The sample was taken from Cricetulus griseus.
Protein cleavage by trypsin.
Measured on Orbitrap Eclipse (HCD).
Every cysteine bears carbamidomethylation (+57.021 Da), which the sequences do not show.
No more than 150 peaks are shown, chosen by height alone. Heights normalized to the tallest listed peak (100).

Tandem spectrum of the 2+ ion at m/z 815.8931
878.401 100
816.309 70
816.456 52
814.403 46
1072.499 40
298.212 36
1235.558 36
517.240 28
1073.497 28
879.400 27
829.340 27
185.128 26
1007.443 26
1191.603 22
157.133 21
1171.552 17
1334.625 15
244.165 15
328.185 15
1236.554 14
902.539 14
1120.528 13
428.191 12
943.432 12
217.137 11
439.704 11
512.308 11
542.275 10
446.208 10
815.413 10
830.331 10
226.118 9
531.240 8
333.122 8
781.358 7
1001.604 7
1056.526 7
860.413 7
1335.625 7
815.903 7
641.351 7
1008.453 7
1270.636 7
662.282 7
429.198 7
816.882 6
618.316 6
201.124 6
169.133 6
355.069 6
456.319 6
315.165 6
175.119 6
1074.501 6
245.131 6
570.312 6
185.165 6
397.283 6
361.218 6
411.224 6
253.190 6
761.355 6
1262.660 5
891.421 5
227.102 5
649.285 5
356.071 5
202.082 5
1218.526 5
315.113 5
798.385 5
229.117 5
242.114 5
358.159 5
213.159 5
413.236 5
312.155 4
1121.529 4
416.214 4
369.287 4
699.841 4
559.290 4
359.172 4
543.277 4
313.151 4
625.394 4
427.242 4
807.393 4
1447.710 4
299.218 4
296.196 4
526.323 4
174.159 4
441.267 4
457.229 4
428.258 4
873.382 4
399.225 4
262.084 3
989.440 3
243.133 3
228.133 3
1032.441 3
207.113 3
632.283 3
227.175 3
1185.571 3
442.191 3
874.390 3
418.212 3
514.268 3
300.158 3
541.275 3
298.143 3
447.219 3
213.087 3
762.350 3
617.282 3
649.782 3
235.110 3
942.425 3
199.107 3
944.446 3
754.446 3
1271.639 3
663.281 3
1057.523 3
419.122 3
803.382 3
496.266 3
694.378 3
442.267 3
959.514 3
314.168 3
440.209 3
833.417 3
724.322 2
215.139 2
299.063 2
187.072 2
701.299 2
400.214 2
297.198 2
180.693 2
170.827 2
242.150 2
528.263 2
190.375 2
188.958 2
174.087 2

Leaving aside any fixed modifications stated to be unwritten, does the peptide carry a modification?
Yes, it bears deamidation on N11.

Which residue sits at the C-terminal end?
K, that is, lysine.

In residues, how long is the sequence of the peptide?
15 residues long.

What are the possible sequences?
IMNSLPDVVMN(deam)GDPK [high]

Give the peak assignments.
a2 (217.137), y2 (244.165), b2 (245.131), b3 (359.172), y4 (416.214), a4 (418.212), b4-H2O (428.191), b4-H2O 13C (429.198), b4 (446.208), y5 (531.240), b5-H2O (541.275), b5 (559.290), y6 (662.282), y6 13C (663.281), y7 (761.355), parent-NH3++ (807.393), y8 (860.413), y10 (1072.499), y10 13C (1073.497), y10 13C2 (1074.501), y11 (1185.571)